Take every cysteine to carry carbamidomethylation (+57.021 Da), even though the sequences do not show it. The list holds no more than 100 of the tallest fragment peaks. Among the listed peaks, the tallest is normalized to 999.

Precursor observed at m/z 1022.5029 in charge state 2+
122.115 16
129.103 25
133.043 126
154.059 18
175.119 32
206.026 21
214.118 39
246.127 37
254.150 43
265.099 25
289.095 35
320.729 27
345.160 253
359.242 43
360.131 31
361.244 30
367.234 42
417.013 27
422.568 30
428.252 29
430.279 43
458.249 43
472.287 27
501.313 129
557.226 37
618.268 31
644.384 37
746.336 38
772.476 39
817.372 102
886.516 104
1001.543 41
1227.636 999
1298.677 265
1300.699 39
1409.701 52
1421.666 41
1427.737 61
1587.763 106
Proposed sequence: ALCLCQAPEDANTVAAALR
Certainty: 99%
Modifications: only the fixed ones | Chemical formula: C84H142N26O29S2 | Intensity explained: 74% | Protein: Bifunctional peptidase and arginyl-hydroxylase JMJD5 (KDM8, Q8N371) | Neutral mass: 2042.991 Da | Residues the ladder does not order: A1-C3, C5-Q6, P8-E9, A11-V14, A17-L18
Labelled peaks: imm. C(cam) at 133.043; y1 at 175.119; internal AAA at 214.118; internal CQ at 289.095; b3 at 345.160; y3 at 359.242; y4 at 430.279; b4 at 458.249; y5 at 501.313; b6 at 746.336; b7 at 817.372; y9 at 886.516; y10 at 1001.543; y12 at 1227.636; y13 at 1298.677; y14-NH3 at 1409.701

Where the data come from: Sample from Homo sapiens. Sample conditions: strain: HEK293T; material: cells; method: Q Exactive, data-dependent MS/MS. The proteins had been digested by trypsin. Fragmentation technique: HCD.